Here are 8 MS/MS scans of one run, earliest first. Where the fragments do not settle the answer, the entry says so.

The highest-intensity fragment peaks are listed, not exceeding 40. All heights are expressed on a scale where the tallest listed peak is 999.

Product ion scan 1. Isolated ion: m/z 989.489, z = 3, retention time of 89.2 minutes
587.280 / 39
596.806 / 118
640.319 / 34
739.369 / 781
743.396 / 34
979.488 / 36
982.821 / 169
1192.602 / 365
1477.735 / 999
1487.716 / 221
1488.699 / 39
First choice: EGTKVEVVEDSSQVPTSPGQHLQGQEAK isolated at M+2
Chance of being right: 0.60
Observed mass: 2965.445 Da (M+2 peak)
Interpreted peaks: 587.28: b11^2, 596.81: y11^2, 640.32: y12^2, 739.37: y14^2, 743.40: b7, 982.82: prec-H2O^3, 1192.60: y11, 1477.74: y14, 1487.72: b14

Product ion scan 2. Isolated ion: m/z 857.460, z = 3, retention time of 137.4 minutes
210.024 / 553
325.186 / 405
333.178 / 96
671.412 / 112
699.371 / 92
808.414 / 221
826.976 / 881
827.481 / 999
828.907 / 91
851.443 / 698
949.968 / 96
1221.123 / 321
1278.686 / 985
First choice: KNEC[Carbamidomethyl]QVTLFPRPADIEPLKADK isolated at M+1
Chance of being right: 0.60
Observed mass: 2569.358 Da (M+1 peak)
Interpreted peaks: 333.18: y3, 671.41: y6, 828.91: b14^2, 851.44: prec-NH3^3, 949.97: b16^2, 1221.12: y21^2

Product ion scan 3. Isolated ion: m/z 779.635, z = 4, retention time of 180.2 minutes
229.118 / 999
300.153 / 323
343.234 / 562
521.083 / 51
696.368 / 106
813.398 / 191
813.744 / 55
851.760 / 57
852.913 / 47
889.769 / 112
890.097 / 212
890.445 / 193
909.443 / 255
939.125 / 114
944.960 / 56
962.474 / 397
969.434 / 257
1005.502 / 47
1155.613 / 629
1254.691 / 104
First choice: VEAFNDAQDHFVSYVHVGAAAEHYLPVK isolated at M+2
Chance of being right: 0.85
Monoisotopic mass: 3112.5043 Da
Backbone bonds with an ion: 10 of 27
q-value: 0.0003
Organism: Pseudomonas putida
Observed mass: 3114.511 Da (M+2 peak)
Interpreted peaks: 229.12: b2, 300.15: b3, 343.23: y3, 696.37: y13^2, 813.40: y22^3, 851.76: y23^3, 889.77: y24^3, 890.10: y24^3 iso1, 962.47: y26^3, 1005.50: y27^3, 1155.61: y11, 1254.69: y12

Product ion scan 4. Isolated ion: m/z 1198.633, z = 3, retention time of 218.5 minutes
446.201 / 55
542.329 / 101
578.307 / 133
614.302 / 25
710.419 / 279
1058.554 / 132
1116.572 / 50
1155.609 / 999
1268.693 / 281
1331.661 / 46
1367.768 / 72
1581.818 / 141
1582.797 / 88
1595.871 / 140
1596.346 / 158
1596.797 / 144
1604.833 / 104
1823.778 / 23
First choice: QFQLGQSIGVN[Deamidated]GTPAIVLESGQVIPGYQPAPQVAK isolated at M+1
Chance of being right: 0.50
Observed mass: 3592.877 Da (M+1 peak)
Interpreted peaks: 446.20: int PGYQ, 542.33: y5, 578.31: y11^2, 710.42: y7, 1058.55: b10, 1155.61: y11, 1268.69: y12, 1331.66: b13, 1367.77: y13

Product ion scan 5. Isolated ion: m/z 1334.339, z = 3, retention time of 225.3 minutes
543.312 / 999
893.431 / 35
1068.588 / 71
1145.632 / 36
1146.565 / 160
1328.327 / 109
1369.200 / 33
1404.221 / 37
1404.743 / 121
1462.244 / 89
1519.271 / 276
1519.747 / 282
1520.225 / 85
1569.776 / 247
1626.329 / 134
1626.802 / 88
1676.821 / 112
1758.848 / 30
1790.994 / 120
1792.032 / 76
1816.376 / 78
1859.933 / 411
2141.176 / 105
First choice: AVSIDYTLTNDAGETIDSSAGGAPLVYLHGAGN[Deamidated]IIPGLEK
Chance of being right: 0.40
Observed mass: 3999.995 Da
Interpreted peaks: 543.31: y5, 1328.33: prec-H2O^3, 1369.20: y28^2, 1404.74: y29^2, 1462.24: y30^2, 1519.27: y31^2, 1569.78: y32^2, 1626.33: y33^2, 1676.82: y34^2, 1792.03: y17

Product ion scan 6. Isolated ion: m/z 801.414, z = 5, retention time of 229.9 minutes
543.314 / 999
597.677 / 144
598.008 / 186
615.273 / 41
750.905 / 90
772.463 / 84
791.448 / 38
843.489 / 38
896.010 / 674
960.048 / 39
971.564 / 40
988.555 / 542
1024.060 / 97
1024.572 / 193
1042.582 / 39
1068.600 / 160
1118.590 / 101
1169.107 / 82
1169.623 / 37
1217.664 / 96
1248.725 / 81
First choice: AVSIDYTLTNDAGETIDSSAGGAPLVYLHGAGNIIPGLEK isolated at M+3
Chance of being right: 0.55
Observed mass: 4002.034 Da (M+3 peak)
Interpreted peaks: 543.31: y5, 597.68: y17^3, 598.01: y17^3 iso1, 896.01: y17^2, 960.05: y19^2, 988.56: y20^2, 1024.06: y21^2, 1068.60: y11

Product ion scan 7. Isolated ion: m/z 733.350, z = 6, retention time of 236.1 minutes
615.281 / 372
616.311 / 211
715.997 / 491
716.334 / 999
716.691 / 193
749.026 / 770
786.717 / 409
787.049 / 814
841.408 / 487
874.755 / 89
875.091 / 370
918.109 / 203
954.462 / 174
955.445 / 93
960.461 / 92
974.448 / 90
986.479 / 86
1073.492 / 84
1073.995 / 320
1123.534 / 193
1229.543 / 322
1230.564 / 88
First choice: SLGMQVIAEGVETAEQETYIVAQGC[Carbamidomethyl]HEGQ[Deamidated]GYHYSKPLSAR
Chance of being right: 0.35
Competing matches: SLGMQVIAEGVETAEQETYIVAQ[Deamidated]GC[Carbamidomethyl]HEGQGYHYSKPLSAR - 0.10
Positional isomers that this scan does not fully resolve.
Observed mass: 4394.056 Da
Interpreted peaks (top candidate): 616.31: b6, 716.33: y19^3, 787.05: y21^3, 841.41: y22^3, 875.09: y23^3, 918.11: y24^3, 974.45: y17^2, 1074.00: y19^2, 1123.53: y20^2

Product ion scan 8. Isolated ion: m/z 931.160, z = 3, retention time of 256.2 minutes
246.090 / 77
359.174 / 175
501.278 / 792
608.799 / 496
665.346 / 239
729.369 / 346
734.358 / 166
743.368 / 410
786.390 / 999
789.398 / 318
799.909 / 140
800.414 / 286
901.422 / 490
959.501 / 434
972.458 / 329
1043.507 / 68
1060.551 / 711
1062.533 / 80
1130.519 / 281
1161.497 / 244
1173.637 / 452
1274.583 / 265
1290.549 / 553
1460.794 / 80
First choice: IISHEEIEHQISSILTGLYSLGGHR isolated at M+2
Chance of being right: 0.90
Monoisotopic mass: 2788.4508 Da
Backbone bonds with an ion: 6 of 24
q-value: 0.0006
Organism: Pseudomonas putida
Observed mass: 2790.458 Da (M+2 peak)
Interpreted peaks: 608.80: b10^2, 665.35: b11^2, 743.37: b13-H2O^2, 789.40: y7, 799.91: b14-H2O^2, 800.41: b14-H2O^2 iso1, 959.50: y9, 1060.55: y10, 1173.64: y11, 1460.79: y14

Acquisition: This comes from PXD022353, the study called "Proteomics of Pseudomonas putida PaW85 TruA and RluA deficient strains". The origin of the sample is Pseudomonas putida KT2440. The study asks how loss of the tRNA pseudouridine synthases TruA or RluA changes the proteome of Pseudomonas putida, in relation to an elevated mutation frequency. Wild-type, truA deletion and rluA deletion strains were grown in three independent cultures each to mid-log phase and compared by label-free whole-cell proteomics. Sample details: strain: PaW85 (KT2440 isogenic); material: whole cells; genotype: truA deletion; medium: M9 glucose + casamino acids; time: mid-log phase. Digestion enzyme: trypsin. Note that the instrument was LTQ Orbitrap XL.